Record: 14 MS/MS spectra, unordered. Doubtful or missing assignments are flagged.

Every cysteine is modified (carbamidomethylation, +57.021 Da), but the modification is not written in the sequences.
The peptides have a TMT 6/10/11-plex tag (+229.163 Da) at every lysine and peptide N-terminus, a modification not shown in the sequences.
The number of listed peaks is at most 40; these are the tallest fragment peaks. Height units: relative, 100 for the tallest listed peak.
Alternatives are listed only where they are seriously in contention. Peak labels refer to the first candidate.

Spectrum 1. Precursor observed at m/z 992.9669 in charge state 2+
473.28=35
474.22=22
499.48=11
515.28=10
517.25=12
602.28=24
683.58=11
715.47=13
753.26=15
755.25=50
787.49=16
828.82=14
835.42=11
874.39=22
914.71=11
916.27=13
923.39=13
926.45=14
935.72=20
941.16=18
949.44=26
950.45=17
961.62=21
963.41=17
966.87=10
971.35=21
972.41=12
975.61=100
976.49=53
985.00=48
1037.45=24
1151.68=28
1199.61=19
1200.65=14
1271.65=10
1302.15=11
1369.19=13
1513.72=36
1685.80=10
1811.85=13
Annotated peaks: y8 = 835.42, y11 +YNS = 1199.61, b3 +AGD = 473.28, b4 +E = 602.28, b5 +L = 715.47, b7 +AY = 949.44, b7 M+1 = 950.45, y11 M+1 = 1200.65
Proposed peptides:
- AGDELAYNSPSACASSR	0.90

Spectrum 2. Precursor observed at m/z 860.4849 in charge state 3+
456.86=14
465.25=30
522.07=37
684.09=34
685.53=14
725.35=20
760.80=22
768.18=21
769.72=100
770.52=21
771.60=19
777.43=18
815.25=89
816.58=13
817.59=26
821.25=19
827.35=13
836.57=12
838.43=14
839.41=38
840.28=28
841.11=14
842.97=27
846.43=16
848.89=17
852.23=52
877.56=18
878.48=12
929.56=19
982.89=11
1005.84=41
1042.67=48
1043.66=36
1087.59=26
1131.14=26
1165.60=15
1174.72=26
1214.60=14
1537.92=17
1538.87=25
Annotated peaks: y8 = 877.56, y13^2 = 685.53, y15 +PA = 1537.92, y15^2 = 769.72, b7 = 929.56, b8 +I = 1042.67, b8^2 = 522.07, b11^2 +PAR = 684.09, b13^2 +PA = 768.18, b15^2 +PA = 852.23, b18^2 +PPL = 1005.84, b19^2 +Y = 1087.59, b15-H2O^2 = 842.97, b6 or b14^2 = 816.58, y8 M+1 = 878.48, b8 M+1 = 1043.66
Proposed peptides:
- ISSQGNLIPARPAPAPPLYSSLT	0.90

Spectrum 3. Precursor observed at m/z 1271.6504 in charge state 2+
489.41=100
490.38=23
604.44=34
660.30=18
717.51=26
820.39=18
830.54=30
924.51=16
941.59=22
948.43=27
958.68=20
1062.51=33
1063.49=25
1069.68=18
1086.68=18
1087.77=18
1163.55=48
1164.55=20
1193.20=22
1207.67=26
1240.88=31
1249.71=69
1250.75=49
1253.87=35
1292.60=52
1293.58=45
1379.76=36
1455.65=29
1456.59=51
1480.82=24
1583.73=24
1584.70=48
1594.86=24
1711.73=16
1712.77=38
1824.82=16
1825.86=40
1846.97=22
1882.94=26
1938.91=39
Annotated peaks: y7 = 1163.55, y13 = 1846.97, b6 = 924.51, b10 = 1379.76, y7 M+1 = 1164.55
Proposed peptides:
- LTHDVELNLDYEMYNSK	0.60

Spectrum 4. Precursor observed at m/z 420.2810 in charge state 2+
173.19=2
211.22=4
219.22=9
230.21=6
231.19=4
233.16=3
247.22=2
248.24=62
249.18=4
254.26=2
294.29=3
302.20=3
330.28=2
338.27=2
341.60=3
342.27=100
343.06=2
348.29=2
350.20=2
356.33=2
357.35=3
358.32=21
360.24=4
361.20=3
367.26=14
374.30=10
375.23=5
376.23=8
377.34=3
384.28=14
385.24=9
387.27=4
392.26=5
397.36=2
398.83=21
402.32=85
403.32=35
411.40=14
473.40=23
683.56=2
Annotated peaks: none
Proposed peptides: unidentified

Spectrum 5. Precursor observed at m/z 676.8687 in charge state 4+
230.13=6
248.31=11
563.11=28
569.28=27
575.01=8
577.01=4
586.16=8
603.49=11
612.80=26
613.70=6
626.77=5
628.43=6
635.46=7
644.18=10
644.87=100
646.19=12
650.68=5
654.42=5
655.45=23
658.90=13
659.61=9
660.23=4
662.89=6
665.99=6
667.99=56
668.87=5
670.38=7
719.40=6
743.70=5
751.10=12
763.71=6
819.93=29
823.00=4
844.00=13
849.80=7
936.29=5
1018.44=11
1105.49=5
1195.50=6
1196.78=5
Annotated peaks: none
Proposed peptides: not identified

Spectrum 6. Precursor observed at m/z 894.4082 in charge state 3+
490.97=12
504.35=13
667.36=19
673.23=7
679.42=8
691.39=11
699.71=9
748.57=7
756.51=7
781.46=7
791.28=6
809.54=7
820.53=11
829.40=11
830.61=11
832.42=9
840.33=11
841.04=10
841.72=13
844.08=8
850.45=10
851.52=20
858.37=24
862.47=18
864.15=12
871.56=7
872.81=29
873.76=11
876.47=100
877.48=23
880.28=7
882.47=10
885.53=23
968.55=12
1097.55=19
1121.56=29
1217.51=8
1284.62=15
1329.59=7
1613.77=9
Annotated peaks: none
Proposed peptides: no confident match

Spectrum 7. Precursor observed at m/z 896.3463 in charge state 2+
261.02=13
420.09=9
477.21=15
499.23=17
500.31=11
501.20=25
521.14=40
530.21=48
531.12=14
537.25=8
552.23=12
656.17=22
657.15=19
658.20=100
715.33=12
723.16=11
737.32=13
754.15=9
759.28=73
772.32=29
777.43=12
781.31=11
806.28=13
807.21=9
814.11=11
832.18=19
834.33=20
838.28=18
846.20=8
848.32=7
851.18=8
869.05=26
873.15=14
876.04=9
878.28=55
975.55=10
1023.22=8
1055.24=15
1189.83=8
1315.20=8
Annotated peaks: none
Proposed peptides: unassigned

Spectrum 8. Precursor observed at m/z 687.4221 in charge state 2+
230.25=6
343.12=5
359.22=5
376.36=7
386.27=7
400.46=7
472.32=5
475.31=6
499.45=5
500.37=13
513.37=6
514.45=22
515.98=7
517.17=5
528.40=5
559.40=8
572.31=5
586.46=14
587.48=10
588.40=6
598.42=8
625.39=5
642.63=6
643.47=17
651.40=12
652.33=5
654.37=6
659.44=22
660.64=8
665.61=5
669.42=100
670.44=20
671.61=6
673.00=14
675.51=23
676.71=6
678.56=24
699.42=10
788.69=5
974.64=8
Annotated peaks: y1 +K = 376.36, y4 +PAM = 675.51, y5 +L = 788.69, y6 +W = 974.64, b2 +AV = 400.46, b3 +W = 586.46, b4 +L = 699.42, prec-H2O^2 = 678.56
Proposed peptides:
- AVWLPAMK	0.60

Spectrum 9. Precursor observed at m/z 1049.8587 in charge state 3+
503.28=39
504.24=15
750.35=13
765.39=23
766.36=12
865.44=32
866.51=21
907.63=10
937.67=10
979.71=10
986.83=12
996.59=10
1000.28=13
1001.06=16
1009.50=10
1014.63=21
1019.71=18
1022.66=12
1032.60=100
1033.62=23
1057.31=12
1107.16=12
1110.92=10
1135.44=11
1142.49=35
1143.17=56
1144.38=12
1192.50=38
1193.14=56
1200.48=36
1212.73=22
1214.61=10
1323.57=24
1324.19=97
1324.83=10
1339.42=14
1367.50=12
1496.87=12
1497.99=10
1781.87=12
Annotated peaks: y5 = 503.28, y7 +FD = 765.39, y20^2 = 1142.49, b4 = 750.35, b5 +D = 865.44, b8 +SFI = 1212.73, b14^2 = 1000.28, b18^2 = 1192.50, b20^2 +FD = 1323.57, y5 M+1 = 504.24, y7 M+1 = 766.36, b5 M+1 = 866.51
Proposed peptides:
- EIYDDSFIRPVTFWIVGDFDSPSGR	0.90

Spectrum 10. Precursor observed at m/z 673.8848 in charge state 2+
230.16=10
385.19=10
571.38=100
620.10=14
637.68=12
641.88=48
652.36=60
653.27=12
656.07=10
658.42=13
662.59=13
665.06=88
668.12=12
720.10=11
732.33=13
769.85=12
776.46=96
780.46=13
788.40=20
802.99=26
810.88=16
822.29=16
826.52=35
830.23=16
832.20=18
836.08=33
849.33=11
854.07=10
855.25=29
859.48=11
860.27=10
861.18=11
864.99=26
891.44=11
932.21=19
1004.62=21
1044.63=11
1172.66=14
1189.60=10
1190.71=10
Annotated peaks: y6 = 776.46, y7 +D = 891.44, y8 +I = 1004.62, b3 +IID = 571.38, b7 = 1044.63, b8 +Q = 1172.66, y5-NH3 = 658.42, prec-H2O^2 = 665.06
Proposed peptides:
- IIDTPQFQR	0.90

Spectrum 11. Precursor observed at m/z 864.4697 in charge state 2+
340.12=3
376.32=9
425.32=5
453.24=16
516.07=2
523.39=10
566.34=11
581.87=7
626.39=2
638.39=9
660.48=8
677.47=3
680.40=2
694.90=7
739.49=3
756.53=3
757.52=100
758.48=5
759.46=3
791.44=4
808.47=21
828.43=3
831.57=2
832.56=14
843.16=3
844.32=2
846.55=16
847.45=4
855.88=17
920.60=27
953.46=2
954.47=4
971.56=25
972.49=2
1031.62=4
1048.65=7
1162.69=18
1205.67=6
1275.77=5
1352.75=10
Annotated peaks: y1 +K = 376.32, y3 +DF = 638.39, y6 +SVM[Oxidation] = 971.56, b4 = 757.52, b9 = 1352.75, y6-H2O = 953.46, y6-NH3 = 954.47, b4-H2O = 739.49, b2 or y2 = 523.39, b4 M+1 = 758.48, y6 M+1 = 972.49
Proposed peptides:
- RHFSSVM[Oxidation]DFK	0.65

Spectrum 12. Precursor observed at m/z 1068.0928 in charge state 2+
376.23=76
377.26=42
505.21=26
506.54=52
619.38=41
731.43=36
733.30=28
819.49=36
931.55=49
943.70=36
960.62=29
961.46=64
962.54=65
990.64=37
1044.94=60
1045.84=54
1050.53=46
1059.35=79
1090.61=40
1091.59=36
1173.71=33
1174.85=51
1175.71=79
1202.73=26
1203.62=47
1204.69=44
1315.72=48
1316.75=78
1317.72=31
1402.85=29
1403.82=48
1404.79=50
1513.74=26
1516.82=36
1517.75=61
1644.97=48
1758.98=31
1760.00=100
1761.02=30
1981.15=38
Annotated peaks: y1 +K = 376.23, y2 +E = 505.21, y4 +LD = 733.30, y8 = 1175.71, y10 +EV = 1403.82, y11 +L = 1516.82, b4 = 619.38, b7 +LEV = 960.62, b9 +EI = 1202.73, b10 +L = 1315.72, b11 +S = 1402.85, b14 +LDE = 1760.00, prec-H2O^2 = 1059.35, y10 M+1 = 1404.79, b14 M+1 = 1761.02
Proposed peptides:
- NTSSLEVEILSLDEK	0.75

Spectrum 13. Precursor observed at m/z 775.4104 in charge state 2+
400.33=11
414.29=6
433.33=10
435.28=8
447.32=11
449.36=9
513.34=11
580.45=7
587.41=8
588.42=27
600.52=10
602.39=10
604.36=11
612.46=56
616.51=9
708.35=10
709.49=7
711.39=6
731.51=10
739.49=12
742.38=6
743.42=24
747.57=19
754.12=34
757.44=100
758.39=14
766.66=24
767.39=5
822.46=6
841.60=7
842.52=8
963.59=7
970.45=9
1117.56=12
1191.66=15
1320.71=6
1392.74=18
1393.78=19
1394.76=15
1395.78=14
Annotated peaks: none
Proposed peptides: none found

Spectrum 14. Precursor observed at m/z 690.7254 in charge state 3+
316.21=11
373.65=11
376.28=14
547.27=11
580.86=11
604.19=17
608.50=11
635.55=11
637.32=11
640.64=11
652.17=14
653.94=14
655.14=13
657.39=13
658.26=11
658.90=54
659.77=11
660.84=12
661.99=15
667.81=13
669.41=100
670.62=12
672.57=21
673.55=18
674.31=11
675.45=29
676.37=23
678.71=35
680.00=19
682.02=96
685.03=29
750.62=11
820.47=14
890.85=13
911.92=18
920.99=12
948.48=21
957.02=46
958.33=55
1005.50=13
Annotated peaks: none
Proposed peptides: not identified

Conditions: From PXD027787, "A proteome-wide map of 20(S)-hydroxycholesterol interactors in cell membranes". The biological source of the sample is Mus musculus. Digestion of the proteins employed trypsin. The fragmentation method was CID. The fragment scans are low resolution (about ±0.5 m/z).